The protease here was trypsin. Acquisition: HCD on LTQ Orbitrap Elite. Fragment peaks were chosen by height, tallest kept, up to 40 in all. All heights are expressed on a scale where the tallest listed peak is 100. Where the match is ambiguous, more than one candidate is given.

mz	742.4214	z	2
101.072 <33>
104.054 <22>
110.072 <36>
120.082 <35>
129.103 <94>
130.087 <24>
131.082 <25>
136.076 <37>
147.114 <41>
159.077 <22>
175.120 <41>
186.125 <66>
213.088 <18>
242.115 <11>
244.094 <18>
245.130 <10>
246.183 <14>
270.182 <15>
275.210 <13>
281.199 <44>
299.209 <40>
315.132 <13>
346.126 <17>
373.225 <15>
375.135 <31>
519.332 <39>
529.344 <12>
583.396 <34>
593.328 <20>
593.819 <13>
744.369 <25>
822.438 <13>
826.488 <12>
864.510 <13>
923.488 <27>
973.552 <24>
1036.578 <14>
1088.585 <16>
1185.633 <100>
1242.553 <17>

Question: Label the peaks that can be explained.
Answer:
175.120: y1 +R
583.396: y5
826.488: y7 +NE
973.552: y8 +F
1088.585: y9 +D
1185.633: y10 +P
186.125: b2 +GK
299.209: b3 +L
281.199: b3-H2O
120.082: imm. F

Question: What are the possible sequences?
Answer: GKLPDFNEPVVLR
ID confidence: 0.99

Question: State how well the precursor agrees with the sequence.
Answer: theoretical_mz=742.4170; error=+5.9 ppm.

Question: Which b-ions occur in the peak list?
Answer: b2 and b3.

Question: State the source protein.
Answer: GTP-binding protein (DRG1, Q5A779), residues 301 to 313.